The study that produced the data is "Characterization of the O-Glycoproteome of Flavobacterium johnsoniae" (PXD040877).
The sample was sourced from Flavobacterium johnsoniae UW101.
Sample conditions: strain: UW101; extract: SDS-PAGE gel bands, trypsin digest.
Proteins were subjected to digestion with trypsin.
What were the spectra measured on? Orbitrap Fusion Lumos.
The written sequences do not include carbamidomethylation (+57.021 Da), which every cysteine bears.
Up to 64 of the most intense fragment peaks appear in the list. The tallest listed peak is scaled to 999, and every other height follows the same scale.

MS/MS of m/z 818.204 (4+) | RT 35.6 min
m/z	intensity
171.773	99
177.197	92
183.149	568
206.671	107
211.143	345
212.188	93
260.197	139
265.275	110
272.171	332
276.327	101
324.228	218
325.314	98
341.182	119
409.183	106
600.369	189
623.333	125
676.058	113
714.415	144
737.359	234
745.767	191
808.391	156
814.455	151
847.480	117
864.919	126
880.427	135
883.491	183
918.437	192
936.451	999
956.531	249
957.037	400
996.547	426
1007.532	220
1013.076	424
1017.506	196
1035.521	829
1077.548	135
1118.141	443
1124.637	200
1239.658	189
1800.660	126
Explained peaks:
m/z 260.197: y2 +IK
m/z 600.369: y5 +PDK
m/z 714.415: y6 +N
m/z 996.547: y9 +PNA
m/z 1124.637: y10 +K
m/z 1239.658: y11 +D
m/z 847.480: y15^2+
m/z 956.531: y17^2+ +FA
m/z 1013.076: y18^2+ +I
m/z 1118.141: y20^2+ +PI
m/z 745.767: y20^3+
m/z 737.359: b7
m/z 808.391: b8 +A
m/z 936.451: b10 +AG
m/z 1035.521: b11 +V
m/z 623.333: b13^2+ +PI
m/z 918.437: b10-18
m/z 1017.506: b11-18
m/z 1007.532: a11
m/z 183.149: internal PI-28
m/z 211.143: internal PI
m/z 324.228: internal PII
m/z 341.182: internal DKP
m/z 957.037: y17^2+ iso1
Leading candidate: EAISHAQAAGVPIIFAINKVDKPNANPDKIK
Estimated confidence: highly likely, 90%
Modifications: none
Matched intensity: 78%
Backbone bonds with an ion: 13 of 30
Protein match: Translation initiation factor IF-2 (infB, A5FJF9)
Position in protein: 547-577
Neutral mass: 3268.787 Da
Residues whose order the peaks leave open: E1-Q7, A9-G10, P12-I13, F15-A16, I17-V20, P23-A25, P27-K29, I30-K31